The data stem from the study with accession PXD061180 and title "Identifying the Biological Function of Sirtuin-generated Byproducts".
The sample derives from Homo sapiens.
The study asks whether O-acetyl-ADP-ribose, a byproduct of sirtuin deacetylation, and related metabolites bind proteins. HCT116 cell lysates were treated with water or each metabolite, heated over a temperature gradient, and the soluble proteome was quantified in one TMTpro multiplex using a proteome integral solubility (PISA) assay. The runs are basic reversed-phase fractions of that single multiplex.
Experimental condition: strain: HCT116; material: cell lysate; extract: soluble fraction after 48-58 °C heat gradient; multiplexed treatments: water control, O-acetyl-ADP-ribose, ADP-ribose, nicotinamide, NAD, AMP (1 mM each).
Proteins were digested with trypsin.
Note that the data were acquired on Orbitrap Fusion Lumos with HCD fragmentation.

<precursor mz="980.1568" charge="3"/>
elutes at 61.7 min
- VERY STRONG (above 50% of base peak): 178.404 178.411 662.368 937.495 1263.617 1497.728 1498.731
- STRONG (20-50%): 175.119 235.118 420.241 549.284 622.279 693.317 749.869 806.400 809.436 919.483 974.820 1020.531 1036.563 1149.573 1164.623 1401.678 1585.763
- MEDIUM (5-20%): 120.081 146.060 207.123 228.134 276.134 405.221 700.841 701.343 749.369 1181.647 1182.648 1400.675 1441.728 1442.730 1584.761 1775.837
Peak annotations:
y_1 +R: 175.119
y_6: 622.279
y_7 +A: 693.317
y_8 +L: 806.400
y_9 +I: 919.483
y_10 +T: 1020.531
y_11 +E: 1149.573
y_12 +N: 1263.617
y_13 +H: 1400.675
y_13(2+): 700.841
y_14 +P: 1497.728
y_14(2+): 749.369
y_15 +S: 1584.761
b_1 +(+304.21)-D: 420.241
b_2 +E: 549.284
b_3 +I: 662.368
b_4 +F: 809.436
b_5 +Q: 937.495
b_6 +V: 1036.563
b_7 +Q: 1164.623
b_9 +W(+3.99)S: 1441.728
int. PH-CO: 207.123
int. QV: 228.134
int. PH: 235.118
int. FQ: 276.134
imm F: 120.081
y_13 isotope: 1401.678
b_9 isotope: 1442.730
y_14 isotope: 1498.731
Assignment: (+304.21)-DEIFQVQW(+3.99)SPHNETILASSGTDR
Match probability: 90%
Close rivals: none close
Chemical formula: C121[13C]7H197N33[15N]2O44
Monoisotopic mass: 2937.4429 Da
Precursor mass error: +1.9 ppm
Matched intensity: 73%
Cleavages seen: 18 of 22
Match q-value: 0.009
Taxon: Homo sapiens
Observed mass: 2937.449 Da